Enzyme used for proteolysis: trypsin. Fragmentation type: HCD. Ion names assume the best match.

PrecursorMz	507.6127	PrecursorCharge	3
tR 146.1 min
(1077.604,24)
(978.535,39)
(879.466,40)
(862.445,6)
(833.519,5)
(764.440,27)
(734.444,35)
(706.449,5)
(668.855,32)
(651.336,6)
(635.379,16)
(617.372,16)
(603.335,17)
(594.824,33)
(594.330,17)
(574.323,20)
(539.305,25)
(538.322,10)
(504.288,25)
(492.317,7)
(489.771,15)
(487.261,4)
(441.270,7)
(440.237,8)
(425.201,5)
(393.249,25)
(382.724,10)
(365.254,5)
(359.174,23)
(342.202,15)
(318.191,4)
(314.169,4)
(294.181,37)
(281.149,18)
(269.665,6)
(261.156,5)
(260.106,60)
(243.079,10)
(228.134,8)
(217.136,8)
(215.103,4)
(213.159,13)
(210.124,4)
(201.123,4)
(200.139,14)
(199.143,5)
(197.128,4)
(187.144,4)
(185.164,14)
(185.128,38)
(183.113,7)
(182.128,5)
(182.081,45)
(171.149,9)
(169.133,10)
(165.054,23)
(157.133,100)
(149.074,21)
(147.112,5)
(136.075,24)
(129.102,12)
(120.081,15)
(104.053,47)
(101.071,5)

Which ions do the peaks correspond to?
157.133 a2; 260.106 int. MQ; 104.053 immonium M; 879.466 y7; 978.535 y8; 185.128 b2; 594.824 y10-NH3 2+; 668.855 y11 2+; 764.440 y6; 504.288 y4; 539.305 y9 2+; 1077.604 y9; 359.174 int. MQV; 594.330 y10-H2O 2+; 603.335 y10 2+; 617.372 y5; 489.771 y8 2+; 120.081 immonium F; 200.139 int. QV-CO; 129.102 y1-H2O; 382.724 y6 2+; 171.149 int. VV-CO; 228.134 int. QV; 440.237 y7 2+; 183.113 int. LS-H2O; 862.445 y7-NH3; 261.156 y2; 101.071 immonium Q; 199.143 int. VV; 147.112 y1; 215.103 int. VD; 201.123 int. LS; 487.261 y4-NH3; 314.169 int. VVD

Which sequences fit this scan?
ALMQVVDFLSRNK - very high

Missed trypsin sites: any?
1 (after R11).

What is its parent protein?
NIF3-like protein 1 (NIF3L1, Q9GZT8), residues 217 to 229.

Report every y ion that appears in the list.
y1, y2, y4, y5, y6, y7, y8, y9, y10 and y11.

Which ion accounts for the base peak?
Assignment for m/z 157.133: a2, i.e. the first 2 residues (AL), charge 1+, minus CO.